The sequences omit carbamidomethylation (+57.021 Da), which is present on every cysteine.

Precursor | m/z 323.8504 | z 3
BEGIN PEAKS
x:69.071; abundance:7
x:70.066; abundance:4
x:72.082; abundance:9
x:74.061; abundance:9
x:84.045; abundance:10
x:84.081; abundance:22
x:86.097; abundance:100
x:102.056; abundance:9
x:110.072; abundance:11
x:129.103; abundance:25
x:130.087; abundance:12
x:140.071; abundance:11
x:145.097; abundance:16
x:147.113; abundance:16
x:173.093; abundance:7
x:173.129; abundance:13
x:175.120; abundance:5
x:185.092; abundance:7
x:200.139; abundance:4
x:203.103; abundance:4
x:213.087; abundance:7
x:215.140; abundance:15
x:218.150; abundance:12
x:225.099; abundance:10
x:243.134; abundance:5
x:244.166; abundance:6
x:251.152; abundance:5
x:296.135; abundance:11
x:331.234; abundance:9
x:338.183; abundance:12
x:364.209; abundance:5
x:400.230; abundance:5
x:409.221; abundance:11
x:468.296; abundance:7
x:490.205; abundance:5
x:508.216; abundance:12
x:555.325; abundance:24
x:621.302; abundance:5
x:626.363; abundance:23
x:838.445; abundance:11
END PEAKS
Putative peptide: IETASHIAK (99%)
Mods: none; Formula: C42H72N12O14; Share of listed intensity explained: 81%; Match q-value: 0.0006; From protein: 60S ribosomal protein L13 (BJF96_g9689, A0A2J8E699); Residues: 146-154; Protein's organism: Verticillium dahliae; Neutral mass: 968.529 Da; Residues whose order the peaks leave open: I1-E2
Ions assigned: 147.11 y1; 74.06 y1^2+; 218.15 y2; 331.23 y3; 468.30 y4; 555.33 y5; 626.36 y6; 364.21 y7^2+; 243.13 b2; 129.10 y1-18; 130.09 y1-17; 200.14 y2-18; 838.45 y8-18; 621.30 b6-18; 215.14 a2; 145.10 int TA-28; 173.09 int TA; 225.10 int SH; 251.15 int HI; 296.14 int ASH; 338.18 int SHI; 409.22 int ASHI; 84.05 imm E-18; 84.08 imm K-17; 86.10 imm L/I; 102.06 imm E; 110.07 imm H

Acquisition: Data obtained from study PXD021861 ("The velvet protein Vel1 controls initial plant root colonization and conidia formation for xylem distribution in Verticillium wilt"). The sample comes from Verticillium dahliae JR2. The study characterises the four velvet proteins of the plant-pathogenic fungus Verticillium dahliae (Vel1, Vel2, Vel3, Vos1) in development, secondary metabolism and tomato infection. For the proteomics part, GFP-tagged velvet proteins were affinity-purified from vegetative mycelium with GFP-Trap beads and compared with free GFP and wild-type controls to find interaction partners. Experimental condition: strain: JR2; material: mycelium; medium: potato dextrose medium; time: 72 h growth; extract: GFP-Trap affinity pull-down. The proteins had been digested by trypsin. Analysis was carried out on Q Exactive HF. Multiply charged fragments may be listed at their singly charged m/z, since the data were charge-deconvoluted.